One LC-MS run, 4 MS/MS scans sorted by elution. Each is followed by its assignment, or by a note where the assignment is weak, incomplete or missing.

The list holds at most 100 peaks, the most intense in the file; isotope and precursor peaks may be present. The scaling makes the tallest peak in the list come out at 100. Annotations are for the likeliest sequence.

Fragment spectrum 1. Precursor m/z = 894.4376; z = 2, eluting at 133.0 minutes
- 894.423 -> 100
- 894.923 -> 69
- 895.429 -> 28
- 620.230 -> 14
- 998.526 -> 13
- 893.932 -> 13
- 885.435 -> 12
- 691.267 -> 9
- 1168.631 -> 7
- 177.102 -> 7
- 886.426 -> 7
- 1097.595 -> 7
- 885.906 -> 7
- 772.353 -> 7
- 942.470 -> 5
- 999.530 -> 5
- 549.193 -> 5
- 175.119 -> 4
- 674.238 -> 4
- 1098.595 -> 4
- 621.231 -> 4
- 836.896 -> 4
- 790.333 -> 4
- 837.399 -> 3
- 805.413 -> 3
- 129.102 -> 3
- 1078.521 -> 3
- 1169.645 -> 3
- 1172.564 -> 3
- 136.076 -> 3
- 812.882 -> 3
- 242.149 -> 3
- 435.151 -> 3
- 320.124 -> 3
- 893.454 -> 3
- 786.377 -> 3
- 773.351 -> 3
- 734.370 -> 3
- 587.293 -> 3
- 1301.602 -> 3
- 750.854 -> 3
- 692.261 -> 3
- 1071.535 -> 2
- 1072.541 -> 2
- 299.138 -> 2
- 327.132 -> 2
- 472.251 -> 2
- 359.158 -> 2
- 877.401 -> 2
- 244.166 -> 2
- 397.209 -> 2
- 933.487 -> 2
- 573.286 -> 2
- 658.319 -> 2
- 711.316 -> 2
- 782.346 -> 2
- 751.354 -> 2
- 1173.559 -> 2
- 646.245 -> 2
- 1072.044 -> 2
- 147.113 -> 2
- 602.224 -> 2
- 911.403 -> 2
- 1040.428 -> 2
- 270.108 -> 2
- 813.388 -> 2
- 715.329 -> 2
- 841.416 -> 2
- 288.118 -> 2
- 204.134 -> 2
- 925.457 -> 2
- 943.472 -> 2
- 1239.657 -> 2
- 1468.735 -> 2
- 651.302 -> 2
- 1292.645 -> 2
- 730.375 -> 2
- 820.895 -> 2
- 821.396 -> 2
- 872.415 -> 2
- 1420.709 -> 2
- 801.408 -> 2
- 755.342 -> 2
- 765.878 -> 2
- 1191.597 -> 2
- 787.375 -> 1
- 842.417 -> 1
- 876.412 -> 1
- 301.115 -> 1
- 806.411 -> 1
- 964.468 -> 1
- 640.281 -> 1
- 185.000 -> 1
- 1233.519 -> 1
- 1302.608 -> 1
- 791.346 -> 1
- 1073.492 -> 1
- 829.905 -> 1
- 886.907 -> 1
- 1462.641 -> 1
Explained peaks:
147.11  y1 +K
244.17  y2 +P
472.25  y4 +NN
658.32  y6 +AD
772.35  y7 +N
885.44  y8 +I
998.53  y9 +I
1097.60  y10 +V
1168.63  y11 +A
1239.66  y12 +A
1468.74  y14 +DN
820.90  y15++ +D[Carbamidomethyl]
320.12  b2 +FD[Carbamidomethyl]
435.15  b3 +D
549.19  b4 +N
620.23  b5 +A
691.27  b6 +A
790.33  b7 +V
129.10  y1-H2O
602.22  b5-H2O
674.24  b6-NH3
242.15  int. AAV
301.12  int. DNA
621.23  b5 isotope
773.35  y7 isotope
821.40  y15++ isotope
999.53  y9 isotope
1098.60  y10 isotope
1169.65  y11 isotope
Best hit: FD[Carbamidomethyl]DNAAVIINADNNPK
Assignment confidence: less likely, 30%
Next best: [Carbamidomethyl]-FDDNAAVIINADNNPK - less likely, 10%; something unlisted - about even, 60%
These differ only in where the modification sits.

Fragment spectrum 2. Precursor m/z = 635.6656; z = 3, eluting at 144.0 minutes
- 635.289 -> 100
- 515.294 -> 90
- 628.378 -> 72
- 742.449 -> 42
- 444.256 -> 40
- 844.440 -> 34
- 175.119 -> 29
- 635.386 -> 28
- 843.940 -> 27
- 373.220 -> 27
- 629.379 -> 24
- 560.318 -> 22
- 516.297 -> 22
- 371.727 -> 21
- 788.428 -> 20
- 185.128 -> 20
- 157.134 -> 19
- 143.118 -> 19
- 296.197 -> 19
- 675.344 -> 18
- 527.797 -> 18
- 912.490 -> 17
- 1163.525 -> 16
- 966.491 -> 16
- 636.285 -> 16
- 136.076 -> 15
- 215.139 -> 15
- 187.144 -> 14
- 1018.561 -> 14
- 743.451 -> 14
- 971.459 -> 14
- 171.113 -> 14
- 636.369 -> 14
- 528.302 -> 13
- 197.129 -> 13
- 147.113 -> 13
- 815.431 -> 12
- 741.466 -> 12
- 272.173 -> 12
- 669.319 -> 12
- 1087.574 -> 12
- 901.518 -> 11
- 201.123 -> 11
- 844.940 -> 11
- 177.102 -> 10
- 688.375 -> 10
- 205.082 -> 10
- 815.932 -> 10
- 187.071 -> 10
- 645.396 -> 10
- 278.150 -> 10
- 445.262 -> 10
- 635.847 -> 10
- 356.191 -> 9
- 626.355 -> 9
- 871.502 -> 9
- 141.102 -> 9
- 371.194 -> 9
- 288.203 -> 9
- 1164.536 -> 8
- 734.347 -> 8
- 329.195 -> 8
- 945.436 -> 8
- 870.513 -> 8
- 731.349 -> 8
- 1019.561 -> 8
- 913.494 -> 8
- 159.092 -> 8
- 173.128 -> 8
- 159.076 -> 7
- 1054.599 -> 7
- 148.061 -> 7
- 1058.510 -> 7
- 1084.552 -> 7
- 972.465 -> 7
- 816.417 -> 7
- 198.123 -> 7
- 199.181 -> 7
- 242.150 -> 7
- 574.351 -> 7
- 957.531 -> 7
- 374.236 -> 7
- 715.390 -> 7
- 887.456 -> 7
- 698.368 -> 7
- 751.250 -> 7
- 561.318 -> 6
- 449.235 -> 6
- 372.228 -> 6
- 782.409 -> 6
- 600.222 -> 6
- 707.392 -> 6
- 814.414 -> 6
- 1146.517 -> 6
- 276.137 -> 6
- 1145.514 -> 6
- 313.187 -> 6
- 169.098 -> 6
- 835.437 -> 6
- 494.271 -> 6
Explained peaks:
175.12  y1 +R
373.22  y3 +PT
444.26  y4 +A
515.29  y5 +A
741.47  y7 +LL
870.51  y8 +E
215.14  b2 +LT
887.46  b9
1163.53  b11 +M[Oxidation]E
356.19  y3-NH3
197.13  b2-H2O
296.20  b3-H2O
1145.51  b11-H2O
187.14  a2
313.19  int. VVN
445.26  y4 isotope
516.30  y5 isotope
1146.52  b11-H2O isotope
1164.54  b11 isotope
Best hit: LTVVNTGSDM[Oxidation]ELLAAPTR picked at isotope +1
Assignment confidence: almost certain, 99%
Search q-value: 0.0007

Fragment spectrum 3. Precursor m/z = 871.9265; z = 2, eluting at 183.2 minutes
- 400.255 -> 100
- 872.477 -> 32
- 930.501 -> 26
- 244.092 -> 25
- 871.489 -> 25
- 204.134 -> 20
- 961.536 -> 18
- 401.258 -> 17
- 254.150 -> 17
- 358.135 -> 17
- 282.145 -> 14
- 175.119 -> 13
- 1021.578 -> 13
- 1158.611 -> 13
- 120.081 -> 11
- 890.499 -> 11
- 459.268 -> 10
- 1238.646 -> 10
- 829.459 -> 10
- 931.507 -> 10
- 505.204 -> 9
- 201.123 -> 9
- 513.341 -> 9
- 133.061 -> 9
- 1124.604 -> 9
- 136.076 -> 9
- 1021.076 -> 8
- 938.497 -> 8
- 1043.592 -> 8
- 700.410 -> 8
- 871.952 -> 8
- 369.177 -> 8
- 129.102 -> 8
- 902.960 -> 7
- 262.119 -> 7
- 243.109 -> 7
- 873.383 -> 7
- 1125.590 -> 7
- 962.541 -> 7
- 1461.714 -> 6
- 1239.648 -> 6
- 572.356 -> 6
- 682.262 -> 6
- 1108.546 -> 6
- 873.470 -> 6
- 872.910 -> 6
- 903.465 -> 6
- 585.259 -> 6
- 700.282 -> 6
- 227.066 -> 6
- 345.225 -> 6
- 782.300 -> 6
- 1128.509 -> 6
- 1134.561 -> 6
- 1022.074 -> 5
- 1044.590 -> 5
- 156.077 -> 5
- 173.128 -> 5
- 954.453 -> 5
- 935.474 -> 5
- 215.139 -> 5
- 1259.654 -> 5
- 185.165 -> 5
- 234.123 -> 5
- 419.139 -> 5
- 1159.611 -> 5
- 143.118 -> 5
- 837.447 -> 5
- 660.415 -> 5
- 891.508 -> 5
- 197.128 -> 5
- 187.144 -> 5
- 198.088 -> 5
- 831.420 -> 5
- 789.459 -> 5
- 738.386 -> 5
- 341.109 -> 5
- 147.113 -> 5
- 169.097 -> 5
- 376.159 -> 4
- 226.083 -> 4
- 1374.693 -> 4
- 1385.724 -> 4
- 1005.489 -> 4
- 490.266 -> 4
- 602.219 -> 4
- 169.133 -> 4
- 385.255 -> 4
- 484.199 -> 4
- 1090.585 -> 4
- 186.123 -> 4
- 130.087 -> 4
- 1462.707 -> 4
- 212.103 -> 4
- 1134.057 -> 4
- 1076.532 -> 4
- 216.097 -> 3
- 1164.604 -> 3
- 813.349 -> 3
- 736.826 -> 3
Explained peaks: none
Best hit: not identified

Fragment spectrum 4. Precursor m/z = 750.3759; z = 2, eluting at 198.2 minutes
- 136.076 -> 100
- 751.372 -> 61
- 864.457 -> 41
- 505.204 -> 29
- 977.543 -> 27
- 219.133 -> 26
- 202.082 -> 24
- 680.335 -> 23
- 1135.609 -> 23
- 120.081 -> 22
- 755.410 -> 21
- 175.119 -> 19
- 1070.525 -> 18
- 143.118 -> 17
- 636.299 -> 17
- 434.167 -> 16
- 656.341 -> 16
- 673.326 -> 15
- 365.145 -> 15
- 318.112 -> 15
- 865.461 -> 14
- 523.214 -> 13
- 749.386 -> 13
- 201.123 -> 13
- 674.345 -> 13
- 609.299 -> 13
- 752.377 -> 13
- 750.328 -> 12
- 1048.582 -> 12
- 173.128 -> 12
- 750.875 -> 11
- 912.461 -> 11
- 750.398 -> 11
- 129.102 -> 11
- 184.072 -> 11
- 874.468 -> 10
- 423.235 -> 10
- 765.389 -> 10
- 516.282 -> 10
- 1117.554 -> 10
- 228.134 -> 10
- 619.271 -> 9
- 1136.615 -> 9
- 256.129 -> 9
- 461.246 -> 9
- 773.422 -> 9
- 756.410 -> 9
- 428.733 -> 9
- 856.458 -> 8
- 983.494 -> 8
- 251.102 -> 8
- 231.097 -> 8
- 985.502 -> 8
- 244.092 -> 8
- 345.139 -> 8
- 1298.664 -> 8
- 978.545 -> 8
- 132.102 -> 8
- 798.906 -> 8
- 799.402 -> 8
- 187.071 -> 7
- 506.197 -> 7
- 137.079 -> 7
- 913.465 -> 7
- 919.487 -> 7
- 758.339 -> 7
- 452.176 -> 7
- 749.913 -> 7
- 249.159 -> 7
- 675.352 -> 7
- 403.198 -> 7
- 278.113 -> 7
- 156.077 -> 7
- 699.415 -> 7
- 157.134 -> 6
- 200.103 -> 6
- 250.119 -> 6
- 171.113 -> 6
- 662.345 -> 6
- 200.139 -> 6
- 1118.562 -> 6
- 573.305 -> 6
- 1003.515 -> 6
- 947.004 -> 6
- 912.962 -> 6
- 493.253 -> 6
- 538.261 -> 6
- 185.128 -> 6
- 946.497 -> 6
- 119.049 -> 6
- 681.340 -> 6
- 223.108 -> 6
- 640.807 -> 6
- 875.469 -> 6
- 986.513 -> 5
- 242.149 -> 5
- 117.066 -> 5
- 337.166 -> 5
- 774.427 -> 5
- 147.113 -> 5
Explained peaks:
175.12  y1 +R
423.24  y3 +TF
538.26  y4 +D
609.30  y5 +A
680.34  y6 +A
864.46  y8 +IA
977.54  y9 +L
1048.58  y10 +A
1135.61  y11 +S
1298.66  y12 +Y
202.08  b2 +[Carbamidomethyl]-SG
365.15  b3 +Y
452.18  b4 +S
523.21  b5 +A
636.30  b6 +L
516.28  y10-NH3++
184.07  b2-H2O
434.17  b4-H2O
505.20  b5-H2O
117.07  a1
157.13  int. AL-CO
185.13  int. AL
187.07  int. AD
223.11  int. YS-CO
251.10  int. YS
120.08  immonium F
136.08  immonium Y
137.08  immonium Y isotope
681.34  y6 isotope
865.46  y8 isotope
978.55  y9 isotope
1136.62  y11 isotope
Best hit: [Carbamidomethyl]-SGYSALIAAADTFR
Assignment confidence: highly likely, 85%
Next best: something unlisted - less likely, 15%
Precursor mass error: -2.9 ppm
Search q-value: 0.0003

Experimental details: The proteins had been digested by trypsin. The instrument was Q Exactive, and the fragmentation method was HCD.